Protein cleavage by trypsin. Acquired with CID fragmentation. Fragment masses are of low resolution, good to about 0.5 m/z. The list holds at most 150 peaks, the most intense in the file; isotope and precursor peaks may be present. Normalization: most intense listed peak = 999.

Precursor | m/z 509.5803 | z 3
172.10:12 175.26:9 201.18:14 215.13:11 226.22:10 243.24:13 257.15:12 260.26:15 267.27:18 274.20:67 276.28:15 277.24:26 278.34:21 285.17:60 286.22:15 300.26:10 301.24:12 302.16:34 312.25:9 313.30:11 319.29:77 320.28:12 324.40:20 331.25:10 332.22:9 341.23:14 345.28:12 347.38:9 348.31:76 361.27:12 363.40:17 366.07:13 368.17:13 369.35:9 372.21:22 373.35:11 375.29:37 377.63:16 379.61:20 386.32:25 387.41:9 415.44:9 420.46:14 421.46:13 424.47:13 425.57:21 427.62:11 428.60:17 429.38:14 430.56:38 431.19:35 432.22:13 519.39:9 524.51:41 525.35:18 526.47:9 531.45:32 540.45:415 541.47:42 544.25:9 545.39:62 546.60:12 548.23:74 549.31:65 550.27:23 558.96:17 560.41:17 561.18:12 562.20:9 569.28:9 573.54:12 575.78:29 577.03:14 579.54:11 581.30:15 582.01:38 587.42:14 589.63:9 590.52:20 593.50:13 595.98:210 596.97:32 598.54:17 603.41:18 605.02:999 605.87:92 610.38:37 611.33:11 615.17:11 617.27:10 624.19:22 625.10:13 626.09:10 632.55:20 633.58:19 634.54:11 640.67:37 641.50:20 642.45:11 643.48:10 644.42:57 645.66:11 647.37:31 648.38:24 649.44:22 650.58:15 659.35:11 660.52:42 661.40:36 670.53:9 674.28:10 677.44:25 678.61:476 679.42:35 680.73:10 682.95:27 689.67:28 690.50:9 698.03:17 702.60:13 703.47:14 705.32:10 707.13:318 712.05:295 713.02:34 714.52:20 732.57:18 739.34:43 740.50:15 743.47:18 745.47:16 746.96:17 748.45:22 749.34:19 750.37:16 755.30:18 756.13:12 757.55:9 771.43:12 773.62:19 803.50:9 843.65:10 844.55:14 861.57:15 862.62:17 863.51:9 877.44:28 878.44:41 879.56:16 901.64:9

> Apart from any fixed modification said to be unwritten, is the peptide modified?
Negative.

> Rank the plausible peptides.
1) NGFEALREFDSNK, 0.99

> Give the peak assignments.
605.02,y10²⁺
678.61,y11²⁺
540.45,y9²⁺
707.13,y12²⁺
595.98,y10-H2O²⁺
319.29,b3
348.31,y3
739.34,y6
610.38,y5
302.16,b3-NH3
740.50,y6 M+1
611.33,y5 M+1

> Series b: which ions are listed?
b3.